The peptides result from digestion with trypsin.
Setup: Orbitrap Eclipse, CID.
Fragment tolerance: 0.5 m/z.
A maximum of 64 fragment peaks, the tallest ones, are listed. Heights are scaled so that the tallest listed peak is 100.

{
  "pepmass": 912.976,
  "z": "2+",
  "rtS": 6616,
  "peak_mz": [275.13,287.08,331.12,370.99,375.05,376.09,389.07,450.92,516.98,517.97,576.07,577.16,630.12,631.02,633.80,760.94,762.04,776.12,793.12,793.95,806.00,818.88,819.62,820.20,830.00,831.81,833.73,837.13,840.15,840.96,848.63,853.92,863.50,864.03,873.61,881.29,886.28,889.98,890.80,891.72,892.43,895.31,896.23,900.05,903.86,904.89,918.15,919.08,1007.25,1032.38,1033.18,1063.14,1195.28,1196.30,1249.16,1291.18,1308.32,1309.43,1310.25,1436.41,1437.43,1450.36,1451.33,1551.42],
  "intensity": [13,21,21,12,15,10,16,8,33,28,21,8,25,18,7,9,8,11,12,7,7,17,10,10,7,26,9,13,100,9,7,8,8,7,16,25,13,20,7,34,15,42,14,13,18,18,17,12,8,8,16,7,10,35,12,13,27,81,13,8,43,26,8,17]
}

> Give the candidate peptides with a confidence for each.
[TMTpro]-ATVGDAVNYIQNQQ (confidence 99%)

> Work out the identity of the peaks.
275.13 -> y2, 370.99 -> y3-H2O, 389.07 -> y3, 516.98 -> y4, 576.07 -> b3, 577.16 -> b3 iso1, 630.12 -> y5, 776.12 -> y6-NH3, 793.12 -> y6, 793.95 -> y6 iso1, 903.86 -> parent-H2O^2, 918.15 -> b7, 919.08 -> b7 iso1, 1032.38 -> b8, 1195.28 -> b9, 1249.16 -> y11, 1308.32 -> b10, 1436.41 -> b11

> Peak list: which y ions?
y2, y3, y4, y5, y6 and y11.

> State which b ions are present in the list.
b3, b7, b8, b9, b10 and b11.

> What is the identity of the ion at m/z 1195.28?
The peak at m/z 1195.28 comes from b9, that is, the first 9 residues (ATVGDAVNY), charge 1+.